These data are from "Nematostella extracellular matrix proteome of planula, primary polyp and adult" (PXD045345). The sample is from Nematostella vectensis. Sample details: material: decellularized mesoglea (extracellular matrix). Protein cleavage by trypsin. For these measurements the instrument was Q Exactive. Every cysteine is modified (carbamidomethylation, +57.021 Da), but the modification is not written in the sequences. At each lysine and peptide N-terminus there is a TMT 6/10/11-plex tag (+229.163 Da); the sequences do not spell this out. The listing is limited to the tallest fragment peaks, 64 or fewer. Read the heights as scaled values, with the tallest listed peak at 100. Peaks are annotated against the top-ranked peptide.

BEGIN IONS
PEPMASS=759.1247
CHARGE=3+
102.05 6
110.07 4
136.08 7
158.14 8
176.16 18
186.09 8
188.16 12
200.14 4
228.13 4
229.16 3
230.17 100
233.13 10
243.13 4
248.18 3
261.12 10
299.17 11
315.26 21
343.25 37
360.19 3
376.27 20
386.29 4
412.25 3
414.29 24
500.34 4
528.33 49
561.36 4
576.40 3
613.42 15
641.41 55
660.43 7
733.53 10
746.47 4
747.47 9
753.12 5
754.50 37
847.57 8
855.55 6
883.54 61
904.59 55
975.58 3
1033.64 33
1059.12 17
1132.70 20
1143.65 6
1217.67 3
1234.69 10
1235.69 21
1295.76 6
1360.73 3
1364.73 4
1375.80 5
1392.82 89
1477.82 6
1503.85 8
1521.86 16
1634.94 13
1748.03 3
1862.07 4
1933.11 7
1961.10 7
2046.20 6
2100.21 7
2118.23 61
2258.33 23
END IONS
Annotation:
ion	m/z
y1 +K	376.27
y2 +K	733.53
y3 +N	847.57
y4 +G	904.59
y5 +E	1033.64
y6 +V	1132.70
y7 +Y	1295.76
y8 +P	1392.82
y9 +E	1521.86
y10 +L	1634.94
y11 +I	1748.03
y12 +N	1862.07
y13 +A	1933.11
b1 +L	343.25
b2 +A	414.29
b3 +N	528.33
b4 +I	641.41
b5 +L	754.50
b6 +E	883.54
b8 +PY	1143.65
y8-17	1375.80
y9-18	1503.85
a1	315.26
a2	386.29
a3	500.34
a4	613.42
a6	855.55
precursor-18^3	753.12
internal-AN	186.09
internal-NI-28	200.14
internal-NI	228.13
internal-PY-28	233.13
internal-LE	243.13
internal-PY	261.12
internal-ANI	299.17
internal-PYV	360.19
internal-ANIL	412.25
imm(E)	102.05
imm(Y)	136.08
cleaved tag	230.17
Peptide: LANILEPYVEGNKK (confident, 99%)
PTMs: only the fixed ones
Theoretical neutral mass: 2274.3556 Da
Intensity explained: 76%
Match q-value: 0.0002
Species: Nematostella vectensis
Residues whose order the peaks leave open: none